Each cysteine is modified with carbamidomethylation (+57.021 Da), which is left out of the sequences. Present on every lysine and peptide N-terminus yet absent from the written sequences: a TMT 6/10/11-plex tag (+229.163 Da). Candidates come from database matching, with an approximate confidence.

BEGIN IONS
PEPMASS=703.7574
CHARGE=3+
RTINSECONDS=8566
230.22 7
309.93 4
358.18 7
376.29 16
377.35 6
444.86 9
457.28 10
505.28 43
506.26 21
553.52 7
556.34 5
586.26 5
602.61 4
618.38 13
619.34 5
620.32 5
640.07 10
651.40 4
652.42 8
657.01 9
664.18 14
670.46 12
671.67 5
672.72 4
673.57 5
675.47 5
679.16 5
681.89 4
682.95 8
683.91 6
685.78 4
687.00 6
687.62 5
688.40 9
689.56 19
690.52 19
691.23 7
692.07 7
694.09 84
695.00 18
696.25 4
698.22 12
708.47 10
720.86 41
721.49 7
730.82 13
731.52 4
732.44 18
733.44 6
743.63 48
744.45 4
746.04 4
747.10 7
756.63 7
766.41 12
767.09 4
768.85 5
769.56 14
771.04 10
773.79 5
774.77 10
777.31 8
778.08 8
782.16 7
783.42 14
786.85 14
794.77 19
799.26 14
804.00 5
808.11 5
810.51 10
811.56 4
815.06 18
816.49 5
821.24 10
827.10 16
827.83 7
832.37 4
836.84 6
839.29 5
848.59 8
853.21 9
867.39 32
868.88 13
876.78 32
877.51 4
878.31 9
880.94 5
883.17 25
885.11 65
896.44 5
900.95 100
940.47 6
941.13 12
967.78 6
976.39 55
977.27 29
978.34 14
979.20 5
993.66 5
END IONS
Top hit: QVVNLPIVERPVCK
Estimated probability: 85%
Competing matches: QVVNLPLVERPVCK (prob. 10%)
Leucine and isoleucine cannot be told apart here.
Modifications: only the fixed ones | Elemental formula: C89[13C]8H167N23[15N]2O24S | Precursor error: -2.0 ppm | Matched intensity: 22% | Backbone bonds with an ion: 9 of 13 | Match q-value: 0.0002
Fragment assignments (best match):
376.29  y(1)
732.44  y(4)
444.86  y(5)++
664.18  y(9)++
720.86  y(10)++
827.10  y(12)++
876.78  y(13)++
457.28  b(2)
556.34  b(3)
670.46  b(4)
783.42  b(5)
993.66  b(7)
689.56  b(10)++
867.39  b(13)++
618.38  y(3)-NH3
652.42  b(4)-H2O
766.41  b(5)-NH3
619.34  y(3)-NH3 isotope
733.44  y(4) isotope

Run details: Species sampled: Rattus norvegicus. The sample: strain: Han Wistar (RjHan:WI); time: 12 weeks on diet; diet: CDAA and CSAA animals mixed in one TMT plex. Protease for the digest: trypsin. The peptide ions were fragmented by CID; the mass spectrometer was Orbitrap Fusion Lumos. Fragments were measured at unit resolution, so match them within 0.5 m/z.